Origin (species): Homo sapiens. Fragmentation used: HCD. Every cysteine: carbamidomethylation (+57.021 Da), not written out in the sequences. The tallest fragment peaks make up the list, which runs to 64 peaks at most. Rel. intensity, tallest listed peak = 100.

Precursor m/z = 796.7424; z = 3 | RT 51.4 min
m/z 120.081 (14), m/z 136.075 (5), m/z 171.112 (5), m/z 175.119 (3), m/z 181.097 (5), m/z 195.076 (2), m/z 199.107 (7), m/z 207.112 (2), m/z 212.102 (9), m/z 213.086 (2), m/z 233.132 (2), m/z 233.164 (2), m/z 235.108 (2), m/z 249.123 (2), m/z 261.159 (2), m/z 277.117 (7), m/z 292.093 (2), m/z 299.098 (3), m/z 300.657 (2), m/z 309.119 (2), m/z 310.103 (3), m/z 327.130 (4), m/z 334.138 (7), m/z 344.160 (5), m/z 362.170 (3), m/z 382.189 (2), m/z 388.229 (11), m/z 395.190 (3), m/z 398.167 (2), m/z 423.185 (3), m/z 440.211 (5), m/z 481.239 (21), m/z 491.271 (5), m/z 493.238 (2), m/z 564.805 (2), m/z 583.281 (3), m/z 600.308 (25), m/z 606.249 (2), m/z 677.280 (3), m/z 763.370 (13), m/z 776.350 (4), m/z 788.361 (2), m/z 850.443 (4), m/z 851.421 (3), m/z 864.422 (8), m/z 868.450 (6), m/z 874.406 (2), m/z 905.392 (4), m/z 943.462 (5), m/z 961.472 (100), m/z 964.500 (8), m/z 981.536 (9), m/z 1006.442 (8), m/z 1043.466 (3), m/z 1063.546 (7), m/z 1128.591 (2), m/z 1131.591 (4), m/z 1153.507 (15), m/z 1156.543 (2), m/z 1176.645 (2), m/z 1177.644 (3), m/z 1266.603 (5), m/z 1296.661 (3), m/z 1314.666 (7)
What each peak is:
* 175.119 = y1 +R
* 388.229 = y3 +VN
* 600.308 = y5 +PD
* 300.657 = y5 2+
* 763.370 = y6 +Y
* 382.189 = y6 2+
* 864.422 = y7 +T
* 961.472 = y8 +P
* 481.239 = y8 2+
* 868.450 = b10
* 981.536 = b11 +L
* 1314.666 = b14 +FEG
* 583.281 = y5-NH3
* 943.462 = y8-H2O
* 493.238 = b6-NH3
* 850.443 = b10-H2O
* 851.421 = b10-NH3
* 964.500 = b11-NH3
* 1296.661 = b14-H2O
* 171.112 = internal-GI
* 181.097 = internal-PT-H2O
* 199.107 = internal-PT
* 213.086 = internal-PD
* 233.164 = internal-LF-CO
* 249.123 = internal-FE-CO
* 261.159 = internal-LF
* 277.117 = internal-FE
* 334.138 = internal-FEG
* 344.160 = internal-PTY-H2O
* 362.170 = internal-PTY
* 120.081 = imm F
* 136.075 = imm Y
Top candidate: GPLANGATSVLFEGIPTYPDVNR - secure
Modifications: none; Molecular formula: C107H166N28O34; Monoisotopic mass: 2387.2121 Da; Precursor error: -2.8 ppm; Explained intensity: 72%; Bonds covered: 9 of 22; Residues whose order the peaks leave open: G1-V10, F12-G14, P19-D20, V21-N22